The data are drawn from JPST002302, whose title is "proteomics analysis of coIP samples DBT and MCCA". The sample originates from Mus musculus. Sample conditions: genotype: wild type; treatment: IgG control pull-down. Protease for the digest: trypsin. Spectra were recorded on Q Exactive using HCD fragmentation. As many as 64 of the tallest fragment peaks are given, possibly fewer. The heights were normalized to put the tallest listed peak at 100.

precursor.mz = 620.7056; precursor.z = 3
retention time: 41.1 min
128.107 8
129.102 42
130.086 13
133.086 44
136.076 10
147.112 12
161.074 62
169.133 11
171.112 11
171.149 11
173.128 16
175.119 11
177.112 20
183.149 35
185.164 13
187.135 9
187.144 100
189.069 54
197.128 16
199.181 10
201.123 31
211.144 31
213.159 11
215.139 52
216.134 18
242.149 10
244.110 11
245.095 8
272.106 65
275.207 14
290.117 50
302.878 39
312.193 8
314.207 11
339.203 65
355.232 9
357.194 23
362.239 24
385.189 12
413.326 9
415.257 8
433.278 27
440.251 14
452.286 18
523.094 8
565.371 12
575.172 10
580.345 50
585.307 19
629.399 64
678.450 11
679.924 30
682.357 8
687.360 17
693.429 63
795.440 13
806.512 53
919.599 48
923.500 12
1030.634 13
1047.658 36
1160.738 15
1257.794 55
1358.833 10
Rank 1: GMTLVTPLQLLLFASKK
Chance of being right: 0.99
Chemical formula: C87H150N20O22S
Calculated mass: 1859.0954 Da
Mass error: -0.2 ppm
Intensity explained: 83%
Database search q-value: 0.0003
Protein's organism: Mus musculus
Order taken from the database: G1-M2, L4-V5
Peaks accounted for:
147.112	y1
275.207	y2
362.239	y3
433.278	y4
580.345	y5
693.429	y6
806.512	y7
919.599	y8
1047.658	y9
1160.738	y10
1257.794	y11
629.399	y11 2+
1358.833	y12
679.924	y12 2+
189.069	b2
290.117	b3
129.102	y1-H2O
130.086	y1-NH3
1030.634	y9-NH3
272.106	b3-H2O
385.189	b4-H2O
585.307	b6-H2O
682.357	b7-H2O
795.440	b8-H2O
923.500	b9-H2O
161.074	a2
173.128	internal VT-CO
183.149	internal PL-CO
185.164	internal LV-CO
187.144	internal TL-CO
197.128	internal TL-H2O
201.123	internal VT
211.144	internal PL
213.159	internal LV
215.139	internal TL
216.134	internal SK
242.149	internal LQ
312.193	internal TPL
314.207	internal TLV
339.203	internal PLQ
355.232	internal LQL
415.257	internal TLVT
440.251	internal TPLQ
452.286	internal PLQL
565.371	internal PLQLL
678.450	internal PLQLLL